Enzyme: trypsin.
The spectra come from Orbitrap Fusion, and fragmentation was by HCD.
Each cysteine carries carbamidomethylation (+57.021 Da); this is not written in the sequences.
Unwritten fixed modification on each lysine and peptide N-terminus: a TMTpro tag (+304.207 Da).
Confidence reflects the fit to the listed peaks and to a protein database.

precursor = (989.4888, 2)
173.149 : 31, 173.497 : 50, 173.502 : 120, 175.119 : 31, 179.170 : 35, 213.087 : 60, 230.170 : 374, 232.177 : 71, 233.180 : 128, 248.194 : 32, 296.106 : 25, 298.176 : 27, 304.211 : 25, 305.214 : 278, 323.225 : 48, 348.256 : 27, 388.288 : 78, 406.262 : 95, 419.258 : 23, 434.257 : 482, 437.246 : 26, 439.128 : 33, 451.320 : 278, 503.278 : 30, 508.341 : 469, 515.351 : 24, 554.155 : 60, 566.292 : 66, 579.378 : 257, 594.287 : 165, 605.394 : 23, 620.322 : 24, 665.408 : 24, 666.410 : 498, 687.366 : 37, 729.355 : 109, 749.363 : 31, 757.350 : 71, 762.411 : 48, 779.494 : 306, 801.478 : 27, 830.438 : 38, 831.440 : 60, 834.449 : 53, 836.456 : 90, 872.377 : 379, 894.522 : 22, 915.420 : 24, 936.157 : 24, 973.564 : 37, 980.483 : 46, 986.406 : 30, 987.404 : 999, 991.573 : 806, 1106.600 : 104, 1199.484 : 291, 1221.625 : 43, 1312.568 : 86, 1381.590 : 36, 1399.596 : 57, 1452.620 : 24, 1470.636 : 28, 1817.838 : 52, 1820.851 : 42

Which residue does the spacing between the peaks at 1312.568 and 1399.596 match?
The interval measures 87.028 and matches serine (S), residue mass 87.032.

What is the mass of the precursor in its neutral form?
It is 1976.963 Da, since (m/z − 1.00728) × 2 gives that value.

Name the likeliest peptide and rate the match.
  ECYDDPDISAGK	0.99

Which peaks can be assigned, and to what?
b5 = 987.404; y7 = 991.573; y4 = 666.410; b1 = 434.257; y2 = 508.341; b4 = 872.377; y5 = 779.494; b7 = 1199.484; intact tag = 305.214; y1 = 451.320; y3 = 579.378; b2 = 594.287; a3 = 729.355; y8 = 1106.600; a1 = 406.262; b8 = 1312.568; b3 = 757.350; a2 = 566.292; int. CYDD = 554.155; int. DP = 213.087; b9 = 1399.596; precursor-H2O 2+ = 980.483; y9 = 1221.625; y7-H2O = 973.564; b9-H2O = 1381.590; int. CYD = 439.128; b10 = 1470.636; b10-H2O = 1452.620; y6 = 894.522

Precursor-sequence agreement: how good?
The error is -0.8 ppm, given a calculated m/z of 989.4896.

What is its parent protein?
Ubiquitin carboxyl-terminal hydrolase CYLD (Cyld, Q66H62), residues 798 to 809.

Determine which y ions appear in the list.
y1, y2, y3, y4, y5, y6, y7, y8 and y9.